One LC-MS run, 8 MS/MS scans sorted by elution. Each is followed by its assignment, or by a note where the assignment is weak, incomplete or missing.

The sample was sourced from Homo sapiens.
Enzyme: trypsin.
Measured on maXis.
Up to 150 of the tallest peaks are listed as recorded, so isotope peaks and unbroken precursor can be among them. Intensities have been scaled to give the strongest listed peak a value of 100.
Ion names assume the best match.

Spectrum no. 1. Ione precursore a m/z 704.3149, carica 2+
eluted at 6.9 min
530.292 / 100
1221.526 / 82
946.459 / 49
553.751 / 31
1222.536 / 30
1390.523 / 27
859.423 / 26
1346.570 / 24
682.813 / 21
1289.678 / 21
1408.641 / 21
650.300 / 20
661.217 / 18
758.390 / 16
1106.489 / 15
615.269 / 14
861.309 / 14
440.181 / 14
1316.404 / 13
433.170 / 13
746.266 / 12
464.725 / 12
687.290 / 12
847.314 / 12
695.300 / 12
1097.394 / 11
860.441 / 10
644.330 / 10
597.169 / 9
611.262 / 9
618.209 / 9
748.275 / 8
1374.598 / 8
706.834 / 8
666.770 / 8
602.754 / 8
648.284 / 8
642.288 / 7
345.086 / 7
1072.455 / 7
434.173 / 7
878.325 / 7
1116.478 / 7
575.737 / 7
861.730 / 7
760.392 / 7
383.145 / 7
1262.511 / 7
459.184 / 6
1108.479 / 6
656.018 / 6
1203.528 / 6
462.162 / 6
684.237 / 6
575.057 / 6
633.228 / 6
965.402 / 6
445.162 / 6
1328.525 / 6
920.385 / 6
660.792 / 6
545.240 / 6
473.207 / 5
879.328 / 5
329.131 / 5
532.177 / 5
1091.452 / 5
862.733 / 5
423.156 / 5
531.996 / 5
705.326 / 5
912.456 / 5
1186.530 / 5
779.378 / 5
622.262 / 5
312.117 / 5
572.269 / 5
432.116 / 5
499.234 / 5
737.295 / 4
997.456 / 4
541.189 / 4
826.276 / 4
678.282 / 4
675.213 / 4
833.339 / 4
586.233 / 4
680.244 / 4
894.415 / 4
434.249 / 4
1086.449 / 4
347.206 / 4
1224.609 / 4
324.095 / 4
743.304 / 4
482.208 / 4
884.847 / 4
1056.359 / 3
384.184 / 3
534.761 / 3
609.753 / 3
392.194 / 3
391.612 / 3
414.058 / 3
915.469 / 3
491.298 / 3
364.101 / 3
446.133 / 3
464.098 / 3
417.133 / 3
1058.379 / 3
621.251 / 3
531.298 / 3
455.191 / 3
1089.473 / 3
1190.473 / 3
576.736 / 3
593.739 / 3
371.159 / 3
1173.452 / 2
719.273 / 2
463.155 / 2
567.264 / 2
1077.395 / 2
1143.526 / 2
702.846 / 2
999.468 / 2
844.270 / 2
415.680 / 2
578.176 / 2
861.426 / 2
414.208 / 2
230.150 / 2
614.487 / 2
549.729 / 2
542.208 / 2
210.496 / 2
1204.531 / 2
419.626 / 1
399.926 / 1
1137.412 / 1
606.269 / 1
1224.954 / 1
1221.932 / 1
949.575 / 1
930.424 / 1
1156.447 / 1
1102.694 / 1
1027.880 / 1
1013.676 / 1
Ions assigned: y5 530.292, y6 +N 644.330, y7 +N 758.390, y8 +T 859.423, y9 +S 946.459, y10 +C(cam) 1106.489, y10 2+ 553.751, y11 +D 1221.526, y11 2+ 611.262, y12 2+ +V 660.792, b4 462.162, b8 878.325, b11 +PSQ 1190.473, y9-H2O 2+ 464.725, y10-NH3 1089.473, y10-NH3 2+ 545.240, y11-H2O 1203.528, y11-NH3 2+ 602.754, b7-H2O 746.266, b8-NH3 861.309, b11-NH3 1173.452, a4 434.173, precursor-H2O 2+ 695.300, int(PSQA) 384.184, y5 isotope 531.298, b8 isotope 879.328, y11-H2O isotope 1204.531, y11 isotope 1222.536
Top candidate: SVDC(cam)STNNPSQAK
Probability correct: 0.99
Competing matches: none
Formula: C54H90N18O24S
Explained intensity: 41%
Order taken from the database: P9-Q11, A12-K13

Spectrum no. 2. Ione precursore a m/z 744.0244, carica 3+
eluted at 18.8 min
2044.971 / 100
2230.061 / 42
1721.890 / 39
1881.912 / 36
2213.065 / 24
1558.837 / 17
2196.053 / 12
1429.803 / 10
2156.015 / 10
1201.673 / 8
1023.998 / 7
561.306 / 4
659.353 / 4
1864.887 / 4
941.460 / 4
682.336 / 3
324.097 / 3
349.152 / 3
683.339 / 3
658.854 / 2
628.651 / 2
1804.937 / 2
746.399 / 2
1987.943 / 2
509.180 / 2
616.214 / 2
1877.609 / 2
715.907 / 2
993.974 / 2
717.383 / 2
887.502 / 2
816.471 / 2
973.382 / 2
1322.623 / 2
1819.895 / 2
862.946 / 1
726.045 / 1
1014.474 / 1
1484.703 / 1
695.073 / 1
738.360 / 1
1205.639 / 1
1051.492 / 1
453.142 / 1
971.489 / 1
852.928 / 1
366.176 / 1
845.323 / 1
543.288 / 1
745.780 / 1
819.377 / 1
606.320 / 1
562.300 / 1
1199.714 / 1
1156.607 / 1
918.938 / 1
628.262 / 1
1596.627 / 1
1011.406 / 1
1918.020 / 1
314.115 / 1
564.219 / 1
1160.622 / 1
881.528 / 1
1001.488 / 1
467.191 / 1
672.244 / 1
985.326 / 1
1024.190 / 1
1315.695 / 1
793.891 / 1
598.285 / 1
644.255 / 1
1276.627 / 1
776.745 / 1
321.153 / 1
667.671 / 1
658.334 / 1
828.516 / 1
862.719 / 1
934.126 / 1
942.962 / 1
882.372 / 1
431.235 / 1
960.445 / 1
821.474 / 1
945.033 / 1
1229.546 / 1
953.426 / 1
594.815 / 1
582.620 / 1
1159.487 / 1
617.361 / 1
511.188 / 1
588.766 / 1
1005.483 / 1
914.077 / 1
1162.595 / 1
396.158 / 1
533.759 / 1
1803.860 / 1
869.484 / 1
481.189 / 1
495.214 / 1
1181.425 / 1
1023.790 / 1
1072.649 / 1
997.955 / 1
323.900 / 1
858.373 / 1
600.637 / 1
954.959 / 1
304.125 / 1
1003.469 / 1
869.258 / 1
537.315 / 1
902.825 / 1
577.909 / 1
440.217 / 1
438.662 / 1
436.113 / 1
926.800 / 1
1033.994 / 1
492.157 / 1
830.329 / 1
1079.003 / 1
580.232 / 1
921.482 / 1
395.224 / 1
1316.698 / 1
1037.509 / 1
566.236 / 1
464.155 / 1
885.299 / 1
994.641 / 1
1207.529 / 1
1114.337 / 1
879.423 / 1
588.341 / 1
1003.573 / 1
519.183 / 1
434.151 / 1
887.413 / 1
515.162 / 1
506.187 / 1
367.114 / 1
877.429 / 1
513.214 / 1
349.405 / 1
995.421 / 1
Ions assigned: y5 561.306, y7 +VR 816.471, y8 +A 887.502, y9 +K(cam) 1072.649, y10 +E 1201.673, y11 2+ +D 658.854, y12 +L 1429.803, y13 +E 1558.837, y14 +Y 1721.890, y15 +C(cam) 1881.912, y15 2+ 941.460, y16 +Y 2044.971, y16 3+ 682.336, b3 +GQY 349.152, b4 +C(cam) 509.180, b5 +Y 672.244, b16 2+ 993.974, y14-NH3 2+ 852.928, y15-NH3 1864.887, y16-NH3 2+ 1014.474, y17-NH3 2156.015, b4-NH3 492.157, b8-H2O 1011.406, a3 321.153, a4 481.189, a5 644.255, precursor-NH3 3+ 738.360, precursor 2230.061, int(C(cam)YE) 453.142
Top candidate: GQYC(cam)YELDEK(cam)AVRPGYPK
Probability correct: 0.45
Competing matches: GQYC(cam)YELDE(cam)KAVRPGYPK, probability 0.25

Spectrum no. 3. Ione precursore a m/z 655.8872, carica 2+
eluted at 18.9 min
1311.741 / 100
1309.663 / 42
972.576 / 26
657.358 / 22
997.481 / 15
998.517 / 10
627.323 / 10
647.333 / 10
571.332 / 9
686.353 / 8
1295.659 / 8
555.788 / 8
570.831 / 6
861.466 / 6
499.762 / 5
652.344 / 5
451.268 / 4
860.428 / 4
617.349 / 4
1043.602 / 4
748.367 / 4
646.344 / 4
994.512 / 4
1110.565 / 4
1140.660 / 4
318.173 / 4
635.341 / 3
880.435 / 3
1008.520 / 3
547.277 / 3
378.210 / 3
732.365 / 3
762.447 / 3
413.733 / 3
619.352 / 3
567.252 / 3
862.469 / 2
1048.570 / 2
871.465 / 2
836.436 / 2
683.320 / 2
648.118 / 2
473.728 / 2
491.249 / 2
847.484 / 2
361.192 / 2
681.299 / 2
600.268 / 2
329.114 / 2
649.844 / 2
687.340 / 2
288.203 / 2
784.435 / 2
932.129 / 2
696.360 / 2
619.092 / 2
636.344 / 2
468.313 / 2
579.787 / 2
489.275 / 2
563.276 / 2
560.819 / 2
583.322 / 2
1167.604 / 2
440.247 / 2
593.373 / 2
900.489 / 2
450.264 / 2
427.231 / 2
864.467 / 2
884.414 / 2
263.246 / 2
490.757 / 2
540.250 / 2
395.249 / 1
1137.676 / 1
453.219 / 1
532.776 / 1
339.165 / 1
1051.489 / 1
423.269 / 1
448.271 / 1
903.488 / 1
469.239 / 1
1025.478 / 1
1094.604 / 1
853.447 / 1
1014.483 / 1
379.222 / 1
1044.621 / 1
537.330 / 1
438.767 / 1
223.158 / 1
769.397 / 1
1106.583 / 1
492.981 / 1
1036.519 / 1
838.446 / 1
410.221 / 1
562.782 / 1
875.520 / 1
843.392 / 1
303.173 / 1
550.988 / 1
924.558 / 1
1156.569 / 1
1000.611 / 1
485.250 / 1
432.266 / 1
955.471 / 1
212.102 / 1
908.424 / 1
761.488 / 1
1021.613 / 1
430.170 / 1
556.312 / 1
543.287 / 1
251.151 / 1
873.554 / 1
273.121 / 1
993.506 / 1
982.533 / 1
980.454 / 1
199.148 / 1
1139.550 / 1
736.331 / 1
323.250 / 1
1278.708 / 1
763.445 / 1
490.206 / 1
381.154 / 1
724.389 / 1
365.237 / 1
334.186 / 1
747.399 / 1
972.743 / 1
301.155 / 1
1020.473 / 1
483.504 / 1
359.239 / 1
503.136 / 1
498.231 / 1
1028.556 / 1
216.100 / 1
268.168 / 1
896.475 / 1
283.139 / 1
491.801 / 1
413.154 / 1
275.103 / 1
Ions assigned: y4 448.271, y6 +EK(cam) 762.447, y7 +I 875.520, y8 +P 972.576, y9 +A 1043.602, y10 +P 1140.660, y10 2+ 570.831, b3 +GLP 268.168, y10 2+ isotope 571.332, y6 isotope 763.445
Top candidate: GLPAPIEK(cam)TISK
Probability correct: 0.25
Competing matches: GLPAPIE(cam)KTISK, probability 0.15

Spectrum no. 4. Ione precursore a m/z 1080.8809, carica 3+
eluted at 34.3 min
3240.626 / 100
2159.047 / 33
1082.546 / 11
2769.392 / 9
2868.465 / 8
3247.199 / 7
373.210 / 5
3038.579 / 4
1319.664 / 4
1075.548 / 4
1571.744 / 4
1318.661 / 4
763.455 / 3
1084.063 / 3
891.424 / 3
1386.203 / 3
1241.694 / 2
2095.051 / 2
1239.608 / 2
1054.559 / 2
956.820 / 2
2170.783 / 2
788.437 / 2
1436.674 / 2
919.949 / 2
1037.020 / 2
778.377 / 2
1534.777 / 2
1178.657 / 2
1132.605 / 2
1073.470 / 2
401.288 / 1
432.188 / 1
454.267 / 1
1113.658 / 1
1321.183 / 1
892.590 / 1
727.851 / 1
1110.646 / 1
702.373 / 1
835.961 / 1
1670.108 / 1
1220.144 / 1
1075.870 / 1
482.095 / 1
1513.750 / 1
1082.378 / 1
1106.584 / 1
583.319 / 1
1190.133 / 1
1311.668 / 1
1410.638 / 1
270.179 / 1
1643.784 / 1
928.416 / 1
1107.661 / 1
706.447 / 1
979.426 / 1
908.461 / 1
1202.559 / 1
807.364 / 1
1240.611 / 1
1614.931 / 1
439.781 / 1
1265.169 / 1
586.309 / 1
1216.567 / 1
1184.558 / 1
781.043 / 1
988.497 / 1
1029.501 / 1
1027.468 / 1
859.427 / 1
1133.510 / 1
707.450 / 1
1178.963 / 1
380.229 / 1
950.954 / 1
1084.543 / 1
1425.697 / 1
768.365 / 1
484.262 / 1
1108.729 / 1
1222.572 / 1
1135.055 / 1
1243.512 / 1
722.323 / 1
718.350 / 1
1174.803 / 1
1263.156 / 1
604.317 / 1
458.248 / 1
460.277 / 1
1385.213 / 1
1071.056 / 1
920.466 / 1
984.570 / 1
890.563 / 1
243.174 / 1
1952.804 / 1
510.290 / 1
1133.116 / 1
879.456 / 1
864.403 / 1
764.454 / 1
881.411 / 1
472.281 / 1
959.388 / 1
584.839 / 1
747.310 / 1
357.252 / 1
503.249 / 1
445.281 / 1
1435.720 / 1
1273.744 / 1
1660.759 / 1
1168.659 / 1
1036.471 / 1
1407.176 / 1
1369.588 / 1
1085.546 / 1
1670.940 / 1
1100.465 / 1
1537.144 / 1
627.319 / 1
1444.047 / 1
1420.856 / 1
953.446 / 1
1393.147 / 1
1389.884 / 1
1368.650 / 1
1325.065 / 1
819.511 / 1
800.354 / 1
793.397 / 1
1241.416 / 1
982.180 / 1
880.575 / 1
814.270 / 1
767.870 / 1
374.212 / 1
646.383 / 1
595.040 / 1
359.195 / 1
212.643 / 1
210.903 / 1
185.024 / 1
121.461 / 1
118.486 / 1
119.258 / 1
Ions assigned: y3 +ILR 401.288, y6 +PH(cam)A 763.455, y9 +YAL 1110.646, y18 2+ 1054.559, y20 2+ +GV 1132.605, y21 2+ +D 1190.133, y24 2+ +DSG 1319.664, y25 +M 2769.392, y25 2+ 1385.213, y26 +V 2868.465, y28 +GI 3038.579, b4 373.210, b5 +V 472.281, b7 +MD 718.350, b12 1133.510, b16 1571.744, b18 2+ +PI 891.424, b24 2+ 1239.608, y26-H2O 2+ 1425.697, b5-H2O 454.267, b13-H2O 1216.567, int(PIY) 374.212, int(PIYE) 503.249, y6 isotope 764.454, y20 2+ isotope 1133.116
Top candidate: TTGIVMDSGDGVTHTVPIYEGYALPH(cam)AILR
Probability correct: 0.25
Competing matches: TTGIVMDSGDGVTHTVPIYE(cam)GYALPHAILR, probability 0.05; TTGIVMDSGDGVTH(cam)TVPIYEGYALPHAILR, probability 0.05

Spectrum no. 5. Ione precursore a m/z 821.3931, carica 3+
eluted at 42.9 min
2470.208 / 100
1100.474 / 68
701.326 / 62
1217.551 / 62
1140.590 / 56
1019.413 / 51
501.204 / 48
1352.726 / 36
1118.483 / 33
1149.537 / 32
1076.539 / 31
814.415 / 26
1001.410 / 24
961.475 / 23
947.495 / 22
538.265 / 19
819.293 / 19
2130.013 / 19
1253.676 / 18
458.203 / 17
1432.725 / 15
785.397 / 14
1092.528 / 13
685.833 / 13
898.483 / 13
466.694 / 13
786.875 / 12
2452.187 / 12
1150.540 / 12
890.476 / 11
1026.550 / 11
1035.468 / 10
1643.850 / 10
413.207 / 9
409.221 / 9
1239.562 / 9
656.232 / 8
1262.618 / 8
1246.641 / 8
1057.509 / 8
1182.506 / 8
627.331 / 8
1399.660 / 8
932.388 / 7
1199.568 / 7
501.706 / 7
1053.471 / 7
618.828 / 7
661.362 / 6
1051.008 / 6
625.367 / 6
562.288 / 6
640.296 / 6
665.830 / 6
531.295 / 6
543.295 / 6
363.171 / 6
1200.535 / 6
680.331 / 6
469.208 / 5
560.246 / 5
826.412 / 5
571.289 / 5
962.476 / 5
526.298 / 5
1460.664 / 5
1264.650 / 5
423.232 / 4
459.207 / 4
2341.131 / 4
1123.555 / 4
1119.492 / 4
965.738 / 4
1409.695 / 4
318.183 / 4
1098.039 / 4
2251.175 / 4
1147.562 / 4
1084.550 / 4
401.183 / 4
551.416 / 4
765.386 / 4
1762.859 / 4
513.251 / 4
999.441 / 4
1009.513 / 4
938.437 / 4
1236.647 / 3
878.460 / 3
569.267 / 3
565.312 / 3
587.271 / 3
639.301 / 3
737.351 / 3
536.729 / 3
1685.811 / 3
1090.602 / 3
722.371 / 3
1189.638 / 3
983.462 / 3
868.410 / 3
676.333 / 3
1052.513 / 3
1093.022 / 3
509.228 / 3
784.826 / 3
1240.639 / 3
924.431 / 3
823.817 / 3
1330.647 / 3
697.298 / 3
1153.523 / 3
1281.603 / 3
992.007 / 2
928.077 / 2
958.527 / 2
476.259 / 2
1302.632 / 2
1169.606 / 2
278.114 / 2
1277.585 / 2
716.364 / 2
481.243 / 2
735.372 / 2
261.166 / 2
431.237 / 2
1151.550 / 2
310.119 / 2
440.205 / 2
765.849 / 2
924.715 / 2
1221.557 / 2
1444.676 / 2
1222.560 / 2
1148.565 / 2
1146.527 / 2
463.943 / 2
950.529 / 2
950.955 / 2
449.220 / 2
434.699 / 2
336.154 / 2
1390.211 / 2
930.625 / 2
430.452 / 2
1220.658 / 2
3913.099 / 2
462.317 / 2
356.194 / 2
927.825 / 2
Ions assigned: y3 +YAR 409.221, y4 +E 538.265, y5 +Y 701.326, y6 +L 814.415, y7 +F 961.475, y7 2+ 481.243, y8 +M 1092.528, y9 +G 1149.537, y10 +L 1262.618, y11 +F 1409.695, y16 2+ 1057.509, b2 +NY 278.114, b8 1053.471, b9 +F 1200.535, b11 2+ +LG 685.833, b8-H2O 1035.468, b17-NH3 2+ 1100.474, int(FLG) 318.183, int(FLGM) 449.220, y7 isotope 962.476, y9 isotope 1150.540, y9 2nd isotope 1151.550
Top candidate: NYAEAK(hex)DVFLGMFLYEYAR
Probability correct: 0.85
Competing matches: none
Formula: C114H164N24O35S
Explained intensity: 25%
Order taken from the database: N1-Y2, E4-V8, Y17-R19

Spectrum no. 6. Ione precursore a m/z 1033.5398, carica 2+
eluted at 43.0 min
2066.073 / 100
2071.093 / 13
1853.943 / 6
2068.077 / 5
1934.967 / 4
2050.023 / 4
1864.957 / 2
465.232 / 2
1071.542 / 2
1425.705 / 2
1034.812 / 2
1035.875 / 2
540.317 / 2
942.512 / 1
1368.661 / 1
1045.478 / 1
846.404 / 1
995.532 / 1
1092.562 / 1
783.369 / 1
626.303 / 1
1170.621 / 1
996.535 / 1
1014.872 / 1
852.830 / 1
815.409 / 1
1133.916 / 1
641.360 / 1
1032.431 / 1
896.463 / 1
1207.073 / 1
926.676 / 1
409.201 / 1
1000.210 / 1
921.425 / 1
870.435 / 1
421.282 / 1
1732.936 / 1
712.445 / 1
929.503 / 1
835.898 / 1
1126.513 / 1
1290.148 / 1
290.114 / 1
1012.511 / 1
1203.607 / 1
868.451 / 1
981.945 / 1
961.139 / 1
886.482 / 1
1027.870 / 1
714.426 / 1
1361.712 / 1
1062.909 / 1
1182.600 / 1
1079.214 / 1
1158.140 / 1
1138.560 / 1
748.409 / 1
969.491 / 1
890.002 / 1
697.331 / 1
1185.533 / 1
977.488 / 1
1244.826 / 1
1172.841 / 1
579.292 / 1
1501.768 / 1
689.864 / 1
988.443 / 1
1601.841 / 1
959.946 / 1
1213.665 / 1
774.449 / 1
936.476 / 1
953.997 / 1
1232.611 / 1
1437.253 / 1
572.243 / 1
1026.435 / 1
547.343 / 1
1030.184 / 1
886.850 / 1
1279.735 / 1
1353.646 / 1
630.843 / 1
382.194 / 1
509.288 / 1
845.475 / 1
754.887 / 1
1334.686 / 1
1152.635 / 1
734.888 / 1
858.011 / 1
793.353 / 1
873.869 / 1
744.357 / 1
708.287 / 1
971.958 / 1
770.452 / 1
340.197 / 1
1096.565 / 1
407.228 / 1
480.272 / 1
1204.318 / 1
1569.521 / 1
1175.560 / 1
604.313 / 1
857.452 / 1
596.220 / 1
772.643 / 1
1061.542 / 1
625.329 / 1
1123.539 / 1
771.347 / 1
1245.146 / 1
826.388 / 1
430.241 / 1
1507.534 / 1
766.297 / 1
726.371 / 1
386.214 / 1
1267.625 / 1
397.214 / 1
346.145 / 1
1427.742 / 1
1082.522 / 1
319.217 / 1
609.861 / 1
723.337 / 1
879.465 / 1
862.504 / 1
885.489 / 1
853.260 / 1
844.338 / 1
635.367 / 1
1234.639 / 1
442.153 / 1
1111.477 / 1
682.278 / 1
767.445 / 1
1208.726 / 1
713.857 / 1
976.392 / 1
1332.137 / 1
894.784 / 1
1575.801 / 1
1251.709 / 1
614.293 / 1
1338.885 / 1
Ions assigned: y3 +HAI 340.197, y5 +TV 540.317, y6 +T 641.360, y8 +LM 885.489, y9 +G 942.512, y10 +E 1071.542, y11 +V 1170.621, y15 1601.841, y17 +HD 1853.943, b5 579.292, b6 +F 726.371, b7 +G 783.369, b8 +I 896.463, b9 +V 995.532, b13 1425.705, b18 1934.967, b14-H2O 2+ 754.887, precursor 2066.073, b9 isotope 996.535
Top candidate: VIHDNFGIVEGLMTTVHAI
Probability correct: 0.90
Competing matches: none
Formula: C93H148N24O27S
Explained intensity: 56%
Order taken from the database: V1-I2, H3-D4, L12-M13, T15-V16, H17-A18

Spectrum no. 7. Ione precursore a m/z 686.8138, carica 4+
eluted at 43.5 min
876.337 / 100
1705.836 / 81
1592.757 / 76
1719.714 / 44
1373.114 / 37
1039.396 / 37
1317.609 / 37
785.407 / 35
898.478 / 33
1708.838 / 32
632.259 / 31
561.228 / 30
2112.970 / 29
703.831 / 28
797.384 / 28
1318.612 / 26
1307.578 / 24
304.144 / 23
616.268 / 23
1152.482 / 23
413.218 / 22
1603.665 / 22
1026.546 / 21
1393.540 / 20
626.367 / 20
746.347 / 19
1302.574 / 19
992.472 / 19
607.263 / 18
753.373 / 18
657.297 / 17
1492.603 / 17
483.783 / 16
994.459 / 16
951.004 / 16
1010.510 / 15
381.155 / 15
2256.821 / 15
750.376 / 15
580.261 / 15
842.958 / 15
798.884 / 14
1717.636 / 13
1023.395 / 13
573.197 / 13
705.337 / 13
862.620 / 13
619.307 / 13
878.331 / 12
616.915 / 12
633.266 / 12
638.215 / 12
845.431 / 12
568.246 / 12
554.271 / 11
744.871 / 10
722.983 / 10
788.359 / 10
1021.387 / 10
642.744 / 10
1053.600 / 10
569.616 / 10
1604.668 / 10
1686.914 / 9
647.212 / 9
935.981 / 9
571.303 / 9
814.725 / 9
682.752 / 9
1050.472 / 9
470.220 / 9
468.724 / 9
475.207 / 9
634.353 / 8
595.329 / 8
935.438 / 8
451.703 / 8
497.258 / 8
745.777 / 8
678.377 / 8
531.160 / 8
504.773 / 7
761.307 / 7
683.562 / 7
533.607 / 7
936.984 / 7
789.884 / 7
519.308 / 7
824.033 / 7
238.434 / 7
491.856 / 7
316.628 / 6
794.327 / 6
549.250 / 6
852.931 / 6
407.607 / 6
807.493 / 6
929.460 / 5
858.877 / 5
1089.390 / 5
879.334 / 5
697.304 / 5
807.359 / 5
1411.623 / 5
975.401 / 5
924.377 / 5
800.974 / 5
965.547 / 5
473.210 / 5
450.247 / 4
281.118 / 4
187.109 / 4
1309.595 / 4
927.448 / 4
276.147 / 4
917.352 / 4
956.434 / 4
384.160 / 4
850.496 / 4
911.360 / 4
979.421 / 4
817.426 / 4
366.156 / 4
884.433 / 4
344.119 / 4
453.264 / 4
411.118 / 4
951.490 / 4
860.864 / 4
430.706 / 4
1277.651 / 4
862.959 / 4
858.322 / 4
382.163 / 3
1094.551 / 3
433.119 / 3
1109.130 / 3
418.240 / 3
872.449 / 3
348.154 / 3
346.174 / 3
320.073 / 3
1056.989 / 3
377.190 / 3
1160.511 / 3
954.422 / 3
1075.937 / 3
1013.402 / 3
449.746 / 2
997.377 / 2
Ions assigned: y5 549.250, y14 3+ 580.261, y17 +MDK 2112.970, y17 2+ 1056.989, b6 561.228, b7 +A 632.259, b9 +MD 878.331, b12 2+ +KH(cam)L 657.297, b7 isotope 633.266, b9 isotope 879.334
Top candidate: GMGSLDAMDKH(cam)LSSQNRYFSEADK
Probability correct: 0.20
Competing matches: GMGSLDAMDK(cam)HLSSQNRYFSEADK, probability 0.15

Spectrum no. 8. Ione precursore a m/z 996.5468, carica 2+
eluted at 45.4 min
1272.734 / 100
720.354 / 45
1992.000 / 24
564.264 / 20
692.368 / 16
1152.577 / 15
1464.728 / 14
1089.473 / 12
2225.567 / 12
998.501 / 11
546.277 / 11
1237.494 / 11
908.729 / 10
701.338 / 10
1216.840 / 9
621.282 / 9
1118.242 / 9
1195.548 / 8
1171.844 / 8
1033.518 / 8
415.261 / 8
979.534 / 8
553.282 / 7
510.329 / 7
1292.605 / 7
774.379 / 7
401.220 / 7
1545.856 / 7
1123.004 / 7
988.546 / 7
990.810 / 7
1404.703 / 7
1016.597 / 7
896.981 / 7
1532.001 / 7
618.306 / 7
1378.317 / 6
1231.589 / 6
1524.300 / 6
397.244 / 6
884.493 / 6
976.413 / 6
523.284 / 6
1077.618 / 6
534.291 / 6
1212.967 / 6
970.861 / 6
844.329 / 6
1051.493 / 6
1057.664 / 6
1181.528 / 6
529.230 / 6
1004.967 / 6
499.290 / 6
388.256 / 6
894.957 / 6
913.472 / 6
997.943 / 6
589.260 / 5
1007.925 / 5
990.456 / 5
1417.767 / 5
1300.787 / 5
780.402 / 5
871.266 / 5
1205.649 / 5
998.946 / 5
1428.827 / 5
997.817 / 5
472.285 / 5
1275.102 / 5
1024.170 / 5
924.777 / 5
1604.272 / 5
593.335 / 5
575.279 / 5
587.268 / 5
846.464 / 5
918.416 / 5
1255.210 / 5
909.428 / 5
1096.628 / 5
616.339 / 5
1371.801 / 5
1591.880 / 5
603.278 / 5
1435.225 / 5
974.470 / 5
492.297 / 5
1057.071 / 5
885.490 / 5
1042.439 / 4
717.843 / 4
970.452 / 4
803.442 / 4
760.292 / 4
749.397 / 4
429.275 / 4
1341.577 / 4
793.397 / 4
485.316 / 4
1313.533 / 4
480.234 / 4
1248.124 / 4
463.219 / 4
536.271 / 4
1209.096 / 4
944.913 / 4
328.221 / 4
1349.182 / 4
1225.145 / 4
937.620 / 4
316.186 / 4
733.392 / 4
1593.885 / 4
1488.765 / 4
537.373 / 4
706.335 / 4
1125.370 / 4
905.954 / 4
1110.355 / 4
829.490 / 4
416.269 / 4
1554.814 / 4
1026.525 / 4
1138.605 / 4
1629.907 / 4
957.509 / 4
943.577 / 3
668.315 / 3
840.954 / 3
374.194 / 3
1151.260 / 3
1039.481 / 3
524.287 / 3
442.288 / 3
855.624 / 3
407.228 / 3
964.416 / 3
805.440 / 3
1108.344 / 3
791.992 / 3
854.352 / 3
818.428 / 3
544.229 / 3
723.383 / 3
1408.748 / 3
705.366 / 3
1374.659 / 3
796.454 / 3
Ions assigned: y4 492.297, y6 +EA 692.368, y7 +G 749.397, y12 1272.734, y13 +V 1371.801, y14 +G 1428.827, y15 +Y 1591.880, y15 2+ 796.454, b5 564.264, b6 +G 621.282, b7 +V 720.354, b6-H2O 603.278, a5 536.271, int(TLI) 328.221, int(VPVT) 397.244, int(LEYG) 463.219
Top candidate: SALEYGVPVTLIGEAVFAR
Probability correct: 0.90
Competing matches: none
Formula: C92H146N22O27
Explained intensity: 24%
Order taken from the database: S1-E4, P8-I12, E14-A15, V16-R19